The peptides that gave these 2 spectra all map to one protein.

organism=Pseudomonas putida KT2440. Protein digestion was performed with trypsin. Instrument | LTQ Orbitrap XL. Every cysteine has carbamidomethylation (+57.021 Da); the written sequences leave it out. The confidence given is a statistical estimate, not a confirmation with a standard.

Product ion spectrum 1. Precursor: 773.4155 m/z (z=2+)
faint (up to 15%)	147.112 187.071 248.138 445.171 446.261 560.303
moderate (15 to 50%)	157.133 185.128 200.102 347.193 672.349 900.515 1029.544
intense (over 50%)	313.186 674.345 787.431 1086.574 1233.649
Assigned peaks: 147.112 [y1], 347.193 [y3], 446.261 [y4], 560.303 [y5], 674.345 [y6], 787.431 [y7], 900.515 [y8], 1086.574 [y10], 1233.649 [y11], 185.128 [b2], 313.186 [b3], 672.349 [y12-H2O++], 157.133 [a2], 187.071 [internal-GE], 200.102 [internal-AQ]
Candidate peptides:
* LAQFGEILNNVAEK (confidence 99%)

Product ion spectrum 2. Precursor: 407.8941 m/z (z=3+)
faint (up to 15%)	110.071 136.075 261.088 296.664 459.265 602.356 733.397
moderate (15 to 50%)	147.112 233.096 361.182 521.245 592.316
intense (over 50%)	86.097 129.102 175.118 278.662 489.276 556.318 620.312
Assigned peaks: 175.118 [y1], 361.182 [y3], 489.276 [y4], 602.356 [y5], 521.245 [b4], 620.312 [b5], 733.397 [b6], 592.316 [a5], 86.097 [imm(L/I)], 136.075 [imm(Y)]
Candidate peptides:
* YRSNVLKADR (confidence 99%)

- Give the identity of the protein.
  Arginine--tRNA ligase (argS, Q88CU1).

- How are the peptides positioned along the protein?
  YRSNVLKADR (325-334), LAQFGEILNNVAEK (501-514).

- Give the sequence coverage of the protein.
  The peptides include 24 of the 578 residues of the protein (4%).